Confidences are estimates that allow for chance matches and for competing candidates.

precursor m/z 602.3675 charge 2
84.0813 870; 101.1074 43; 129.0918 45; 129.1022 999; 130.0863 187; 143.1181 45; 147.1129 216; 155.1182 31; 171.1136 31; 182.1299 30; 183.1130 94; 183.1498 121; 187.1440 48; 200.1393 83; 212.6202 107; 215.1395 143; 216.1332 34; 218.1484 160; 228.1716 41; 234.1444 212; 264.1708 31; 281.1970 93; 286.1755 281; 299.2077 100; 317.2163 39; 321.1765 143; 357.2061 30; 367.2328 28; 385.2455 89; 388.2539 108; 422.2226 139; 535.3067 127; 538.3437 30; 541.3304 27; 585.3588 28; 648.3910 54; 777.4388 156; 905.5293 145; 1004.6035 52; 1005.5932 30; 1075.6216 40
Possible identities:
* KAVKEILTSSK (firm, 99%)
Error: -2.5 ppm
Neutral mass: 1202.720 Da
Order not fixed by the main ion series: K1-A2
Peaks accounted for: 147.1129 is y1 | 234.1444 is y2 | 321.1765 is y3 | 422.2226 is y4 | 535.3067 is y5 | 648.3910 is y6 | 777.4388 is y7 | 905.5293 is y8 | 1004.6035 is y9 | 200.1393 is b2 | 299.2077 is b3 | 129.1022 is y1-H2O | 130.0863 is y1-NH3 | 216.1332 is y2-H2O | 182.1299 is b2-H2O | 183.1130 is b2-NH3 | 281.1970 is b3-H2O | 101.1074 is a1 | 84.0813 is immonium K-NH3

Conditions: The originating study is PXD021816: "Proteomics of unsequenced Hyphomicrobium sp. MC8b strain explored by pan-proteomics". Sample origin: Hyphomicrobium sp. MC8b. Recorded for this sample: strain: MC8b; material: cells; medium: mineral minimal medium; time: exponential phase; genome: PRJEB40967. Enzyme: trypsin. The data come from Q Exactive HF.